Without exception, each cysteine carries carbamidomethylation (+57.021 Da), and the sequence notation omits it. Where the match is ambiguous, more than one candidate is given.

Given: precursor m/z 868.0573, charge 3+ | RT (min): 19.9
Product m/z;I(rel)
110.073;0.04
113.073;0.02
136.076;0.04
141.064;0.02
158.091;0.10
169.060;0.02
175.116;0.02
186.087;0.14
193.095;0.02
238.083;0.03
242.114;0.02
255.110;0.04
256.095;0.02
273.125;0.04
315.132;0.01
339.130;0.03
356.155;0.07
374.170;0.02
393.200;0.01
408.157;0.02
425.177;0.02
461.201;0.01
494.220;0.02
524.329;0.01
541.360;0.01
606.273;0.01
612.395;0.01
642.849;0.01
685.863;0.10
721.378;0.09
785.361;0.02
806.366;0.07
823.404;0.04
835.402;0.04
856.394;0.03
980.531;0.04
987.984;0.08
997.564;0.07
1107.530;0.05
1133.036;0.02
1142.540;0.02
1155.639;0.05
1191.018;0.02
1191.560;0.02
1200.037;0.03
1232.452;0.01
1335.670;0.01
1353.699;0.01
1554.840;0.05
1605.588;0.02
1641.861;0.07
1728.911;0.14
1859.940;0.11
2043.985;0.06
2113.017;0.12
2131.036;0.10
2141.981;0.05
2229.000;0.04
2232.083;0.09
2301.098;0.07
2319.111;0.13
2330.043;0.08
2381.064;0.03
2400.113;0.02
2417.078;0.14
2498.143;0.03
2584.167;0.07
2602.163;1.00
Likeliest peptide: NASTSS[Phospho]DMSSLASQGTPSNSAPLRR - 90% / NASTS[Phospho]SDMSSLASQGTPSNSAPLRR - 5%
These differ only in where the modification sits.
Chemical formula: C99H169N34O44PS
Calculated mass: 2601.1490 Da
Matched intensity: 77%
Backbone bonds with an ion: 16 of 24
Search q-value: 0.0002
Residues whose order the peaks leave open: N1-A2, S13-Q14, G15-T16, P17-S20, P22-R24
Annotated peaks (first sequence):
- a2, 158.091
- b2-NH3, 169.060
- y1, 175.116
- b2, 186.087
- b3-H2O, 255.110
- b3-NH3, 256.095
- b4-H2O, 356.155
- b4, 374.170
- b5, 461.201
- y4-NH3, 524.329
- y4, 541.360
- y5, 612.395
- y13++, 685.863
- y14++, 721.378
- y23+++, 806.366
- parent-H3PO4+++, 835.402
- y9-NH3, 980.531
- y19++, 987.984
- y9, 997.564
- y11, 1155.639
- y23-H2O++, 1200.037
- b12, 1232.452
- y13-NH3, 1353.699
- y15, 1554.840
- b16, 1605.588
- y16, 1641.861
- y17, 1728.911
- y18, 1859.940
- y20-H3PO4, 2043.985
- y21-H3PO4, 2131.036
- y20, 2141.981
- y21, 2229.000
- y22-H3PO4, 2232.083
- y23-H3PO4, 2319.111
- y22, 2330.043
- y23, 2417.078
- parent, 2602.163

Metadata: Sample conditions: organism: Hordeum vulgare; strain: Golden Promise; material: embryo; extract: phosphopeptide enrichment (HAMMOC, titania). Enzyme used for proteolysis: trypsin. Acquisition was done on TripleTOF 5600.